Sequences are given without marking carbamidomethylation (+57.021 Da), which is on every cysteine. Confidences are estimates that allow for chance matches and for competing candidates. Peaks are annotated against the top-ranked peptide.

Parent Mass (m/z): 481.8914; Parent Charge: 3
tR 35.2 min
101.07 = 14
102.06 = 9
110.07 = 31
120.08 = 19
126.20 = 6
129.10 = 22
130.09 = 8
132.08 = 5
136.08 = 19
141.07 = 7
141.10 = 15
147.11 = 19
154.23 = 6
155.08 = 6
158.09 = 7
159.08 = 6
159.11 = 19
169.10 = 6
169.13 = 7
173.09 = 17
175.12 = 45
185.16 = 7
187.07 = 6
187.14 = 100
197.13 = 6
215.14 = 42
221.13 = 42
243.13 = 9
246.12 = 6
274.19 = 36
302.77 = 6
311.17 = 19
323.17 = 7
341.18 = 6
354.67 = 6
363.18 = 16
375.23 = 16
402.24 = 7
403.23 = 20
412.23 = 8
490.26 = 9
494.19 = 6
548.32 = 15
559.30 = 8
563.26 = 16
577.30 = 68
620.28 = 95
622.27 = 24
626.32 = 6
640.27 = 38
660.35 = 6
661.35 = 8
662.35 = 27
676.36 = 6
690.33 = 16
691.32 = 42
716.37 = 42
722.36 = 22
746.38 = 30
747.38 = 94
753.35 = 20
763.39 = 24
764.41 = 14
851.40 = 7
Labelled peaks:
imm Q	101.07
imm E	102.06
imm H	110.07
y1-NH3	158.09
y1	175.12
y2	274.19
y3	403.23
b5-H2O	494.19
y4	563.26
y5	620.28
b6-H2O	622.27
b6	640.27
y6	691.32
b7	753.35
Top hit: DGTHTQLAGCEVR, probability 0.99
Elemental formula: C57H94N20O22S
Calculated mass: 1442.6572 Da
Matched intensity: 31%
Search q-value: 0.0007
Precursor neutral mass: 1442.652 Da
Residues the ladder does not order: D1-Q6

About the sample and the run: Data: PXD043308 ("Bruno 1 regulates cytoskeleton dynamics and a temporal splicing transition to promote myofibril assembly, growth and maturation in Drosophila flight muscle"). The sample was obtained from Drosophila melanogaster. The proteins had been digested by trypsin. Acquisition details: instrument Q Exactive HF, fragmentation HCD.